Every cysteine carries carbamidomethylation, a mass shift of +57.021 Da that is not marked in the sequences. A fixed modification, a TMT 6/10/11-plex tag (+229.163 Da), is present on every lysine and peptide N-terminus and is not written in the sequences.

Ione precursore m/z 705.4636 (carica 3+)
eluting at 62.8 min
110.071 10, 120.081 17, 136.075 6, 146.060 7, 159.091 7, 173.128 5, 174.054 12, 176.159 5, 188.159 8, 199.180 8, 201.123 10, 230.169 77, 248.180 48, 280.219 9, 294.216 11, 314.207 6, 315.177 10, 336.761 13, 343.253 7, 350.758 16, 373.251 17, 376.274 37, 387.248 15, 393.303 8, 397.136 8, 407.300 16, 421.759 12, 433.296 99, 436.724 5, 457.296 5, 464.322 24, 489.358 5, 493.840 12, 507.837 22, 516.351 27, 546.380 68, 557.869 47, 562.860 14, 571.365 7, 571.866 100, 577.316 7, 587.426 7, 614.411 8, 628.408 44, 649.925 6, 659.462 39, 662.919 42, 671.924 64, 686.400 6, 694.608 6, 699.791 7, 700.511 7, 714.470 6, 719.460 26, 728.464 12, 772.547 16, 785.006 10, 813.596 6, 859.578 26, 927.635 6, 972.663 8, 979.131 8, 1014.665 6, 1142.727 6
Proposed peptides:
#1 KLINSQISLLIGK, probability 99%
Modifications: only the fixed ones
Formula: C89[13C]12H179N20[15N]3O24
Matched intensity: 69%
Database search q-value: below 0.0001
Neutral mass: 2113.369 Da
Ions assigned: 173.128: int(IS-CO) | 201.123: int(IS) | 230.169: intact tag | 294.216: b1++ | 314.207: int(ISL) | 350.758: b2++ | 376.274: y1+ | 407.300: b3++ | 433.296: y2+ | 464.322: b4++ | 507.837: b5++ | 546.380: y3+ | 562.860: b6-H2O++ | 571.866: b6++ | 587.426: b1+ | 628.408: b7++ | 659.462: y4+ | 662.919: b8-H2O++ | 671.924: b8++ | 699.791: precursor-NH3+++ | 700.511: b2+ | 719.460: b9-H2O++ | 728.464: b9++ | 772.547: y5+ | 785.006: b10++ | 813.596: b3+ | 859.578: y6+ | 927.635: b4+ | 972.663: y7+ | 1014.665: b5+ | 1142.727: b6+

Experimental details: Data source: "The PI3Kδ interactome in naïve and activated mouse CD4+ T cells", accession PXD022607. Source organism: Mus musculus. Conditions of this sample: material: CD4+ T cell blasts; extract: streptavidin affinity purification; mixed: p110δ-AviTag vs control pull-down, unstimulated vs TCR-stimulated. Digestion protease: trypsin. Acquired on Q Exactive Plus with HCD.